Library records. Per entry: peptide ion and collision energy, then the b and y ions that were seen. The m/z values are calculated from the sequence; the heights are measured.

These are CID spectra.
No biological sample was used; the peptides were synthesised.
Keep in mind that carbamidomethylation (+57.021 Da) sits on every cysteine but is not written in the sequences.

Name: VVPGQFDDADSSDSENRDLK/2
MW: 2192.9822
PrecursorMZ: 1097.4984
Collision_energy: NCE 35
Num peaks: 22
645.368 2 y5
774.410 1 y6
858.399 1 b8
861.442 17 y7
921.393 2 y16^2+
949.904 2 y17^2+
976.469 1 y8
998.430 100 y18^2+
1024.446 3 b19^2+
1044.463 5 b10
1047.964 2 y19^2+
1063.501 1 y9
1150.533 17 y10
1265.560 2 y11
1333.554 4 b13
1336.598 12 y12
1451.625 10 y13
1549.629 1 b15
1566.651 2 y14
1713.720 1 y15
1934.800 5 b18
1995.853 2 y18

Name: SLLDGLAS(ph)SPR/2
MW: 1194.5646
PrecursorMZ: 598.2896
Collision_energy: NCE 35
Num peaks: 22
175.119 28 y1
201.123 49 b2
272.172 18 y2
299.123 2 y5^2+
314.207 40 b3
355.665 7 y6^2+
359.204 29 y3
384.176 9 y7^2+
429.234 54 b4
441.689 11 y8^2+
486.256 17 b5
498.232 100 y9^2+
526.202 53 y4
554.774 32 y10^2+
670.377 45 b7
710.323 16 y6
767.345 57 y7
837.375 3 b8
882.372 91 y8
924.407 6 b9
995.456 32 y9
1021.460 4 b10

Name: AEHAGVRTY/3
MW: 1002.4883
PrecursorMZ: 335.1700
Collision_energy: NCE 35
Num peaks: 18
182.081 10 y1
201.087 2 b2
205.095 1 b4^2+
220.119 4 y3^2+
233.606 2 b5^2+
269.653 33 y4^2+
283.129 11 y2
298.164 1 y5^2+
338.146 2 b3
361.191 20 b7^2+
402.212 23 y7^2+
409.183 2 b4
411.714 23 b8^2+
439.230 29 y3
466.733 100 y8^2+
538.298 8 y4
595.320 8 y5
666.357 4 y6

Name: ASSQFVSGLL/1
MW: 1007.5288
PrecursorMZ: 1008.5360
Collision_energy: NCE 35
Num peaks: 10
488.308 2 y5
521.235 3 b5
620.304 13 b6
635.376 4 y6
707.336 5 b7
763.435 2 y7
764.357 9 b8
850.467 4 y8
877.441 100 b9
937.499 1 y9

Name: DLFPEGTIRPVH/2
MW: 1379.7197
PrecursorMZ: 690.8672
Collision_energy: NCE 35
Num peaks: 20
229.118 4 b2
352.198 4 y3
376.187 3 b3
390.230 1 y7^2+
454.751 1 y8^2+
503.277 100 y9^2+
508.299 6 y4
576.812 18 y10^2+
602.282 1 b5
621.383 5 y5
633.354 10 y11^2+
659.304 3 b6
722.431 3 y6
760.351 1 b7
779.452 13 y7
873.435 1 b8
908.495 5 y8
1005.548 39 y9
1029.536 7 b9
1225.658 5 b11

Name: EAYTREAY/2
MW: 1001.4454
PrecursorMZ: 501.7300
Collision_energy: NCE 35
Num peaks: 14
182.081 100 y1
201.087 7 b2
253.118 16 y2
311.153 2 b5^2+
364.150 7 b3
382.161 7 y3
401.690 21 y6^2+
411.193 7 b7^2+
538.262 30 y4
621.299 7 b5
639.310 35 y5
750.342 5 b6
802.373 21 y6
821.379 28 b7

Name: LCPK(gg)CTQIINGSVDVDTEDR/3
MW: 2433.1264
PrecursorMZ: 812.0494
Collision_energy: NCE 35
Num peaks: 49
274.122 24 b2
290.146 3 y2
367.669 1 y6^2+
371.175 1 b3
387.175 2 b5^2+
419.188 3 y3
425.183 1 y7^2+
474.717 1 y8^2+
501.728 12 b7^2+
518.233 1 y9^2+
520.236 10 y4
546.744 5 y10^2+
558.270 22 b8^2+
603.765 9 y11^2+
613.313 8 b4
614.812 29 b9^2+
635.263 30 y5
660.307 14 y12^2+
671.834 11 b10^2+
700.345 7 b11^2+
716.849 11 y13^2+
734.332 25 y6
743.861 13 b12^2+
773.343 4 b5
780.879 11 y14^2+
793.395 42 b13^2+
831.402 4 y15^2+
849.358 76 y7
850.908 23 b14^2+
874.391 9 b6
900.443 8 b15^2+
911.418 7 y16^2+
948.427 23 y8
957.956 11 b16^2+
1002.450 12 b7
1008.480 3 b17^2+
1032.487 4 y17^2+
1035.459 17 y9
1073.001 21 b18^2+
1081.013 100 y18^2+
1092.480 31 y10
1115.534 15 b8
1130.515 3 b19^2+
1161.028 4 y19^2+
1206.523 44 y11
1228.618 8 b9
1319.607 8 y12
1342.661 2 b10
1432.691 1 y13

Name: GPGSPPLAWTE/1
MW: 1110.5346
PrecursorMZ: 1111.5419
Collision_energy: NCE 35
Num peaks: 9
606.325 8 b7
677.362 18 b8
716.361 4 y6
813.414 100 y7
863.441 27 b9
900.446 5 y8
957.468 5 y9
964.489 13 b10
1054.520 2 y10

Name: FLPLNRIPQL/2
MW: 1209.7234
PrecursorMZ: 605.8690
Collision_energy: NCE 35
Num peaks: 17
261.160 3 b2
357.213 25 y3
358.213 6 b3
470.297 5 y4
471.297 6 b4
475.793 100 y8^2+
476.292 62 b8^2+
532.335 5 y9^2+
540.322 10 b9^2+
585.340 5 b5
626.398 2 y5
740.441 3 y6
741.441 3 b6
853.525 1 y7
854.525 33 b7
950.578 15 y8
951.577 9 b8